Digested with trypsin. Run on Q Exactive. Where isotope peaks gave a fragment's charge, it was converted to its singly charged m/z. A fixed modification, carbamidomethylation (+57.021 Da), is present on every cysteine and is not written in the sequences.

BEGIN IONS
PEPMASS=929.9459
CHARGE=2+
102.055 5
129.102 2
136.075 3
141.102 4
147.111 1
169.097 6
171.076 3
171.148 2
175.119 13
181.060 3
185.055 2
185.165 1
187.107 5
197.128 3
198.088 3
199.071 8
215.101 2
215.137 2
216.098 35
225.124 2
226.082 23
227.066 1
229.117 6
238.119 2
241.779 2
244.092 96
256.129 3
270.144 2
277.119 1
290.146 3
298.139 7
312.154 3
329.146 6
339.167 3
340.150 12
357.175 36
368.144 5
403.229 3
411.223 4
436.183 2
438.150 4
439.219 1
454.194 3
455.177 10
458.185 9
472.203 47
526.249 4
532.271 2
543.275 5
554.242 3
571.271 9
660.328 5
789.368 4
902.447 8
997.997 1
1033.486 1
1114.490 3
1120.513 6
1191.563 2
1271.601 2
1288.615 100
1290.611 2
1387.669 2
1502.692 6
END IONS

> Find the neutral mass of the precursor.
The m/z less the proton mass (1.00728), all multiplied by 2, is 1857.877 Da.

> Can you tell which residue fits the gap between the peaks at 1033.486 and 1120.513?
The residue matching the gap of 87.027 is serine (S), residue mass 87.032.

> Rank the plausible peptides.
NEIDVPASMLEQEIDR
Est. probability: 0.99

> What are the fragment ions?
- imm(E), 102.055
- internal PA-CO, 141.102
- internal PA, 169.097
- y1, 175.119
- internal DV-CO, 187.107
- internal VP, 197.128
- internal DV, 215.101
- a2, 216.098
- b2-H2O, 226.082
- b2-NH3, 227.066
- internal ID, 229.117
- internal PAS-H2O, 238.119
- b2, 244.092
- internal PAS, 256.129
- y2, 290.146
- internal DVP, 312.154
- b3-H2O, 339.167
- b3-NH3, 340.150
- b3, 357.175
- y3, 403.229
- b4-H2O, 454.194
- b4-NH3, 455.177
- b4, 472.203
- y4, 532.271
- a5, 543.275
- b5-NH3, 554.242
- b5, 571.271
- y5, 660.328
- y6, 789.368
- y7, 902.447
- y8, 1033.486
- y9, 1120.513
- y10, 1191.563
- y11-NH3, 1271.601
- y11, 1288.615
- y12, 1387.669
- y13, 1502.692

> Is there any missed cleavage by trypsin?
The peptide contains none.